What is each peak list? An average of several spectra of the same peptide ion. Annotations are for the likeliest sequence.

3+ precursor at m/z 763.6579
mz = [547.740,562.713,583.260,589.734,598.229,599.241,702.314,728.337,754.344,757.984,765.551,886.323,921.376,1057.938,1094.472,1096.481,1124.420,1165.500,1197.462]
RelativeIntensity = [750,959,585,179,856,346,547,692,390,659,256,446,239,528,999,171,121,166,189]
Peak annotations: y5 754.344, y8 1094.472, y8++ 547.740, y9 1165.500, y9++ 583.260, y11++ 702.314, y14++ 921.376, b8 886.323, b10 1124.420, b10++ 562.713, b11++ 598.229, b18++ 1057.938, p-NH3+++ 757.984
Hits: {"SSSGEHWDTHAPQDTWYER": "90%"}
PTMs: none; Chemical formula: C99H133N29O35; Calculated monoisotopic mass: 2287.9519 Da; Share of listed intensity explained: 80%; Bond coverage: 6 of 18

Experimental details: Sampled organism(s): Zea mays. Fragmentation | CID.